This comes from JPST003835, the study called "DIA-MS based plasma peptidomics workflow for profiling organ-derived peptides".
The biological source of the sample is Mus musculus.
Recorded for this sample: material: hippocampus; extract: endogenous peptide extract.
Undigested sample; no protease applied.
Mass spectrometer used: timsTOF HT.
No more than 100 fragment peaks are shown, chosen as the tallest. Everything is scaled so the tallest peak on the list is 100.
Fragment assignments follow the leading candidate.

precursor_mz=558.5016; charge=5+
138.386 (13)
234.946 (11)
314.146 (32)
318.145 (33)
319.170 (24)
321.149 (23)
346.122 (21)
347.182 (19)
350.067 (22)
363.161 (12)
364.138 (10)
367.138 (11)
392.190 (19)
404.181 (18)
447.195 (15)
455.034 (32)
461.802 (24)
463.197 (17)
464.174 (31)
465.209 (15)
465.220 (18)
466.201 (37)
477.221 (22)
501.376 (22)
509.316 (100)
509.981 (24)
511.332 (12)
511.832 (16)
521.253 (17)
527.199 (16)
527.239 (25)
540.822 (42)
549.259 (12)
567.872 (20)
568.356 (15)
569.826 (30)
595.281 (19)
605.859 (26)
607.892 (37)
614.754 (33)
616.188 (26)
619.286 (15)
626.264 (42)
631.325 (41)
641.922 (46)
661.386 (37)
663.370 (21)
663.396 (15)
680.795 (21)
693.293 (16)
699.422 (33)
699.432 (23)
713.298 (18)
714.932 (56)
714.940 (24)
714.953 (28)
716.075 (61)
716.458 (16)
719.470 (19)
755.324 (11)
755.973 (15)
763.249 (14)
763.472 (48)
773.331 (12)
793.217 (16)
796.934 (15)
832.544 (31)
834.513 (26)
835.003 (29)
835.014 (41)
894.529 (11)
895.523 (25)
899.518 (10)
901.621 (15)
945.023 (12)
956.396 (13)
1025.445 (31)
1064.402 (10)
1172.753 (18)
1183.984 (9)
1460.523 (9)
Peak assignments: y4 (501.376) | y7²⁺ +RHQ (461.802) | y8²⁺ +V (511.332) | y9²⁺ +I (567.872) | y11²⁺ +FF (714.940) | y12²⁺ +P (763.472) | y12³⁺ (509.316) | y14²⁺ +AA (834.513) | b3 +MMT (364.138) | b4 +V (463.197) | b5 +Y (626.264) | b6 +F (773.331) | y15-NH3²⁺ (899.518) | b3-H2O (346.122) | b6-H2O (755.324) | b9-H2O (956.396) | y14²⁺ iso1 (835.014)
Peptide: MMTVYFGSGFAAPFFIVRHQLLKK (prob. 0.90)
Molecular formula: C134H202N32O29S2
Precursor error: -1.5 ppm
Explained intensity: 24%
Cleavages seen: 11 of 23
Protein match: Cytochrome c oxidase subunit 7C, mitochondrial (Cox7c, P17665)
Residues: 40-63
Species: Mus musculus
Neutral mass: 2787.472 Da
Order not fixed by the main ion series: M1-T3, G7-F10, R18-Q20, L21-K24